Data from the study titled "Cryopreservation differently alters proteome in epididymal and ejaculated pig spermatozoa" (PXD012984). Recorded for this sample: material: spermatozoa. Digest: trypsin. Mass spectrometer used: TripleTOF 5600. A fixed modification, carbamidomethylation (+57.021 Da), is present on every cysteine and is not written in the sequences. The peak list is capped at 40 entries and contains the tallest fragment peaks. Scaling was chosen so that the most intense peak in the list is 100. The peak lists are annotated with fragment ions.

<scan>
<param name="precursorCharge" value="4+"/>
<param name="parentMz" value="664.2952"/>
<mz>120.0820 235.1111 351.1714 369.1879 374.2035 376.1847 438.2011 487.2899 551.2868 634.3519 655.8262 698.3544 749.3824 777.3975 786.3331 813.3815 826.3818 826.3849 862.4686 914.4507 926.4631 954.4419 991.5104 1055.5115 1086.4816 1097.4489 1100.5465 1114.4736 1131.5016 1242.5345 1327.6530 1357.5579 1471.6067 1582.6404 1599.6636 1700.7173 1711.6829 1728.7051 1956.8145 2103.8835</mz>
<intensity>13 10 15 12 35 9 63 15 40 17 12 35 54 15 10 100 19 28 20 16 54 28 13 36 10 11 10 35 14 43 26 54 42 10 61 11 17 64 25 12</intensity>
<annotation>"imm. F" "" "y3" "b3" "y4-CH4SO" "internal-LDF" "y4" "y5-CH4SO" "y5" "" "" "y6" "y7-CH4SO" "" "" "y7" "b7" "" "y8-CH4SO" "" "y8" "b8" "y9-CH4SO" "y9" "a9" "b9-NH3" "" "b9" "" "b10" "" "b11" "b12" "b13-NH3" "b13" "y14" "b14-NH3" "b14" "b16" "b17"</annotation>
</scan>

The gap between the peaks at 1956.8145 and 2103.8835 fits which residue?
The two peaks differ by 147.0690; this matches phenylalanine (F), residue mass 147.0684.

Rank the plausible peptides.
RPDRGEDQCQDNQELDFISGM[+15.9949]K (prob. 0.99)

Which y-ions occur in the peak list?
y3, y4, y5, y6, y7, y8, y9 and y14.